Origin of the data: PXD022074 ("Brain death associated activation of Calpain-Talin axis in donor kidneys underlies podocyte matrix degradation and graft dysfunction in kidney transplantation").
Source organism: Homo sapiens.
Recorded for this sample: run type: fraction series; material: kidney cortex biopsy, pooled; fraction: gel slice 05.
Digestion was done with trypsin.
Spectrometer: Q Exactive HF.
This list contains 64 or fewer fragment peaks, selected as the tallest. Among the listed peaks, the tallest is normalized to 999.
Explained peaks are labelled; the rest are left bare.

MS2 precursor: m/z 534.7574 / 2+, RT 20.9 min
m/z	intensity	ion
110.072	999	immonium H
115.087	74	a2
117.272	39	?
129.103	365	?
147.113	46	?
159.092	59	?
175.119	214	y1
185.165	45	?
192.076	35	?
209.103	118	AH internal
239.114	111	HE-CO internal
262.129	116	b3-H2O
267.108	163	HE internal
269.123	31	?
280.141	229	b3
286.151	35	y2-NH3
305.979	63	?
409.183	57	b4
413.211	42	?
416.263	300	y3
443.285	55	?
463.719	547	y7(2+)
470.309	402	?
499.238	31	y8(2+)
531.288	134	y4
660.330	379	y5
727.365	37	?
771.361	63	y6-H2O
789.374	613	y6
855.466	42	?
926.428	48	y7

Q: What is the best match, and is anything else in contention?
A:
* AAHEEDLQR (prob. 99%)

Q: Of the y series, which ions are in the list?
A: y1, y3, y4, y5, y6, y7 and y8.

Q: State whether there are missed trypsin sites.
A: It has none.